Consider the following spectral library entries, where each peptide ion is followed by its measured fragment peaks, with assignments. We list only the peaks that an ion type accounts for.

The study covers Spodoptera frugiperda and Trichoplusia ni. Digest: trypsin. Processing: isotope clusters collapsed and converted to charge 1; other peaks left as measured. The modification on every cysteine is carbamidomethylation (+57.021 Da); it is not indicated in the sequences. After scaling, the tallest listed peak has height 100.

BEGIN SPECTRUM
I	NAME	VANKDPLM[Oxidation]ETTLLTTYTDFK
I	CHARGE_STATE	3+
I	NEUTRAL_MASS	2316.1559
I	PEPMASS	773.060
120.081/52 (immonium F)
129.102/81 (y1-H2O)
130.086/18 (y1-NH3)
136.076/100 (immonium Y)
143.118/46 (a2)
147.113/44 (y1)
171.113/47 (b2)
294.181/61 (y2)
328.161/17 (y5-H2O 2+)
409.209/20 (y3)
413.246/9 (b4)
487.226/10 (PLM[Oxidation]E internal)
498.742/12 (b9-H2O 2+)
510.259/28 (y4)
528.282/30 (b5)
673.322/40 (y5)
738.419/15 (b7)
875.416/95 (y7)
885.454/14 (b8)
988.494/71 (y8)
996.472/35 (b9-H2O)
1014.492/24 (b9)
1097.530/18 (b10-H2O)
1101.586/24 (y9)
1198.579/56 (b11-H2O)
1202.630/23 (y10)
END SPECTRUM
Confidence in the match: secure, 99%

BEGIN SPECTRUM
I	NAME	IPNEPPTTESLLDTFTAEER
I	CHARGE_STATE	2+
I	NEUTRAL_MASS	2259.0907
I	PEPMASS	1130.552
120.081/1 (immonium F)
171.113/1 (PT-CO internal)
175.119/7 (y1)
183.149/5 (a2)
184.108/1 (PN-CO internal)
199.108/2 (PT internal)
211.144/5 (b2)
212.103/10 (PN internal)
227.102/1 (EP internal)
244.093/3 (NE internal)
296.160/2 (PPT internal)
304.162/6 (y2)
323.135/1 (PNE-H2O internal)
325.186/5 (b3)
341.146/21 (PNE internal)
397.211/2 (PPTT internal)
426.234/7 (a4)
433.202/1 (y3)
437.203/1 (b4-NH3)
438.198/3 (PNEP internal)
454.230/12 (b4)
504.246/2 (y4)
526.251/3 (PPTTE internal)
551.280/1 (b5)
605.290/3 (y5)
752.357/3 (y6)
853.406/19 (y7)
968.434/8 (y8)
1081.515/8 (y9)
1194.599/3 (y10)
1281.633/12 (y11)
1410.669/7 (y12)
1511.726/6 (y13)
1612.771/2 (y14)
1691.801/2 (y15-H2O)
1709.825/16 (y15)
1788.870/8 (y16-H2O)
1806.875/100 (y16)
2049.962/2 (y18)
2147.000/2 (y19)
END SPECTRUM
Confidence in the match: secure, 99%

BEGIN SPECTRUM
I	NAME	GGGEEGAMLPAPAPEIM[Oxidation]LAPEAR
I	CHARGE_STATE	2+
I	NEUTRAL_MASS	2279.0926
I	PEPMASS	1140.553
175.119/5 (y1)
244.092/3 (GGE internal)
246.157/6 (y2)
258.109/3 (EGA internal)
260.106/3 (GAM internal)
273.117/1 (a4)
283.104/2 (b4-H2O)
301.114/5 (b4)
337.187/2 (PAPA internal)
373.137/3 (GGEE internal)
389.149/2 (EGAM internal)
412.147/2 (b5-H2O)
430.156/5 (b5)
455.226/2 (y4-NH3)
472.252/14 (y4)
540.205/8 (b7-H2O)
543.293/5 (y5)
558.214/7 (b7)
655.842/3 (y12 2+)
656.372/4 (y6)
689.255/6 (b8)
774.344/2 (a9)
784.330/7 (b9-H2O)
802.334/4 (b9)
852.497/4 (y8-CH4SO)
916.496/3 (y8)
1078.588/11 (y10-CH4SO)
1142.589/14 (y10)
1246.680/26 (y12-CH4SO)
1310.675/16 (y12)
1381.711/1 (y13)
1414.770/100 (y14-CH4SO)
1460.765/1 (y14-H2O)
1478.767/58 (y14)
1527.852/9 (y15-CH4SO)
1591.859/5 (y15)
1658.894/4 (y16-CH4SO)
1722.898/1 (y16)
END SPECTRUM
Confidence in the match: secure, 99%